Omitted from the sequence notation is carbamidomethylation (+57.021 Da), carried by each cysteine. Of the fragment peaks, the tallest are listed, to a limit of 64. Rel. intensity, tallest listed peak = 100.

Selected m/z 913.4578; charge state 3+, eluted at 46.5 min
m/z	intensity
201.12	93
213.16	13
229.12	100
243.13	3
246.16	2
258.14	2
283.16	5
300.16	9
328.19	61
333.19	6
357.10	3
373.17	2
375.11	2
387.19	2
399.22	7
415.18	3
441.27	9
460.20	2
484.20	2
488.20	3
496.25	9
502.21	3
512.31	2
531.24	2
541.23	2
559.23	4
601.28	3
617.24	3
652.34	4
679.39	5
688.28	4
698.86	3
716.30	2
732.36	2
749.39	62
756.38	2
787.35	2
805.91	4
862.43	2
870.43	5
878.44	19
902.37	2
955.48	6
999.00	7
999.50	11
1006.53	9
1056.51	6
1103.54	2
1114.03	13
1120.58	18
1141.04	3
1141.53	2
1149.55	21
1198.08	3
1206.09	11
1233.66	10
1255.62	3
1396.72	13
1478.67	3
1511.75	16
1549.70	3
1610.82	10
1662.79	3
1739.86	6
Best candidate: DIVLADDSGLEVDYLNKEPGVYSAR 99%
PTMs: none
Formula: C120H188N30O43
Share of listed intensity explained: 90%
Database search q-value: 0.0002
Organism: Roseburia intestinalis
Neutral mass: 2737.352 Da
Peak identities:
201.12	93	a2
213.16	13	internal IV
229.12	100	b2
243.13	3	internal LE
246.16	2	y2
258.14	2	internal KE
283.16	5	?
300.16	9	internal LAD
328.19	61	b3
333.19	6	y3
357.10	3	?
373.17	2	internal DSGL
375.11	2	internal DDSG
387.19	2	internal SGLE
399.22	7	internal VLAD
415.18	3	internal LADD
441.27	9	b4
460.20	2	?
484.20	2	?
488.20	3	?
496.25	9	y4
502.21	3	?
512.31	2	b5
531.24	2	?
541.23	2	?
559.23	4	?
601.28	3	?
617.24	3	?
652.34	4	y6
679.39	5	?
688.28	4	?
698.86	3	y12^2
716.30	2	?
732.36	2	y7-17
749.39	62	y7
756.38	2	y13^2
787.35	2	?
805.91	4	y14^2
862.43	2	?
870.43	5	y15^2
878.44	19	y8
902.37	2	?
955.48	6	y17^2
999.00	7	y18^2
999.50	11	b10
1006.53	9	y9
1056.51	6	y19^2
1103.54	2	y10-17
1114.03	13	y20^2
1120.58	18	y10
1141.04	3	y21-17^2
1141.53	2	?
1149.55	21	y21^2
1198.08	3	?
1206.09	11	y22^2
1233.66	10	y11
1255.62	3	y23^2
1396.72	13	y12
1478.67	3	?
1511.75	16	y13
1549.70	3	?
1610.82	10	y14
1662.79	3	?
1739.86	6	y15

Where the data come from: Taxonomy: Roseburia intestinalis L1-82. Recorded for this sample: strain: L1-82; genome: PRJNA30005; medium: YCFA with 0.5% acetylated galactoglucomannan; time: mid-exponential phase. The proteins underwent trypsin digestion. The mass spectrometer used was Q Exactive, with HCD as the fragmentation method.